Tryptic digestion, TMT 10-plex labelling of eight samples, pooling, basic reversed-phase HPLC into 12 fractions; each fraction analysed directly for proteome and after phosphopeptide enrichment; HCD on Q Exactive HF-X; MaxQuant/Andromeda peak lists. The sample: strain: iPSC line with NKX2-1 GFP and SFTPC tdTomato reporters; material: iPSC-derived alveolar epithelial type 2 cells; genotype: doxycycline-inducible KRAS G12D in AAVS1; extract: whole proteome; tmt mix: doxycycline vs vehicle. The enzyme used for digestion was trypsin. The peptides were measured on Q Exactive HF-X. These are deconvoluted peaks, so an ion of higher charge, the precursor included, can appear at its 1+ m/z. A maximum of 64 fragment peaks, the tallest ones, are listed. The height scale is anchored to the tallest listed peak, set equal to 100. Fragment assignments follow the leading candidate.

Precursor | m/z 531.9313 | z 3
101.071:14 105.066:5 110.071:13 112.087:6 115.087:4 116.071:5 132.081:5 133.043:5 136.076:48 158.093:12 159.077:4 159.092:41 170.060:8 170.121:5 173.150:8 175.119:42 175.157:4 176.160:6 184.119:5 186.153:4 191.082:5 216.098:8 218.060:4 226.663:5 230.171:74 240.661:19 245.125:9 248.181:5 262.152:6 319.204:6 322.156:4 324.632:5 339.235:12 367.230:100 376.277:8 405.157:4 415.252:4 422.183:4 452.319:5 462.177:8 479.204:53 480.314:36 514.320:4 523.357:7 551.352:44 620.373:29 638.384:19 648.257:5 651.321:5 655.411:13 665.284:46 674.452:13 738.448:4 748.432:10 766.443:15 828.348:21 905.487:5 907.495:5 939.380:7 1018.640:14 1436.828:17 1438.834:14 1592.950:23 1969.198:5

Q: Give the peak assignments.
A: 101.071 imm. Q, 110.071 imm. H, 112.087 imm. R-NH3, 133.043 imm. C(cam), 136.076 imm. Y, 158.093 y1-NH3, 159.077 int(AS), 159.092 imm. W, 175.119 y1, 184.119 b1++, 216.098 int(SQ), 218.060 int(GC[Carbamidomethyl]), 230.171 whole tag, 240.661 b2++, 245.125 y2-NH3, 262.152 y2, 324.632 y5-NH3++, 339.235 a1, 367.230 b1, 405.157 y3-NH3, 422.183 y3, 452.319 a2, 462.177 y4-NH3, 479.204 y4, 480.314 b2, 523.357 a3, 551.352 b3, 620.373 b4-H2O, 638.384 b4, 648.257 y5-NH3, 665.284 y5, 738.448 a5, 748.432 b5-H2O, 766.443 b5, 828.348 y6, 939.380 y7-NH3

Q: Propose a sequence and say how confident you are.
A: [TMT6plex]-HLASQYWGC[Carbamidomethyl]SR [99%]

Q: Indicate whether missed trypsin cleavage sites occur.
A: Missed cleavages: none.

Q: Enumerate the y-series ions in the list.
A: y1, y2, y3, y4, y5 and y6.

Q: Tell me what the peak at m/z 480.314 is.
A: The ion b2 accounts for m/z 480.314: the first 2 residues (HL), charge 1+.

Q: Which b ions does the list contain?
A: b1, b2, b3, b4 and b5.